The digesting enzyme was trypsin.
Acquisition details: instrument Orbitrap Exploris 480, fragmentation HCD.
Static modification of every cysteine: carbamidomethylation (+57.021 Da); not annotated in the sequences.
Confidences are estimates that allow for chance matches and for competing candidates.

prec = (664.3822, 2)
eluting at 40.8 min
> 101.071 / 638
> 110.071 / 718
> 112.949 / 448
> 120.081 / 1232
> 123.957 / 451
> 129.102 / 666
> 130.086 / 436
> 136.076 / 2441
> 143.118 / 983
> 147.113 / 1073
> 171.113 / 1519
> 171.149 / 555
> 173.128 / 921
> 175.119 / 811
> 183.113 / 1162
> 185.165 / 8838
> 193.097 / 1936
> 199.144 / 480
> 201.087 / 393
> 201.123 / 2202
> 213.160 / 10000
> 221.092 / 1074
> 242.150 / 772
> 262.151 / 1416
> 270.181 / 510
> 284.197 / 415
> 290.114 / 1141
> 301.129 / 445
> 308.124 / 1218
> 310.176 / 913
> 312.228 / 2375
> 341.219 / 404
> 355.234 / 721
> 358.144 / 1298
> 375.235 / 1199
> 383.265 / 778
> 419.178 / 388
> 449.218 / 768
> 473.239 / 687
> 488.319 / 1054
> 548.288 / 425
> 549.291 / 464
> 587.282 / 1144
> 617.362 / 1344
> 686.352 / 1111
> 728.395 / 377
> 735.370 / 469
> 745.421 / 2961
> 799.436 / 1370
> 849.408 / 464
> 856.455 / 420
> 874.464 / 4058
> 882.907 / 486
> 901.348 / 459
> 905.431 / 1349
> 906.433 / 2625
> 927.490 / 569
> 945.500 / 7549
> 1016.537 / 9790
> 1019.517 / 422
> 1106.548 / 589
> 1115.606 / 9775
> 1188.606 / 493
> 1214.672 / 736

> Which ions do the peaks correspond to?
immonium Q: 101.071
int. VA-28: 143.118
int. VA: 171.113
int. VV-28: 171.149
int. LS-28: 173.128
y1: 175.119
int. LS-18: 183.113
a2: 185.165
int. VV: 199.144
int. AE: 201.087
int. LS: 201.123
b2: 213.160
int. VAA: 242.150
y2: 262.151
int. VVA: 270.181
b3: 312.228
int. VVAA: 341.219
y3: 375.235
b4: 383.265
y4: 488.319
y5: 617.362
y6-17: 728.395
y6: 745.421
y7-18: 856.455
y7: 874.464
y8-18: 927.490
y8: 945.500
y9: 1016.537
y10: 1115.606
y11: 1214.672

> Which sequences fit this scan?
IVVAAEQELLSR
Certainty: 0.99
Apparently also in the isolation window: EVM(ox)EYHNFQLVNYYK, 3+, precursor 664.98. Ions: y1 147.113, y2 310.176, y3 473.239, y4 587.282, y5 686.352, y6 799.436, y9 1188.606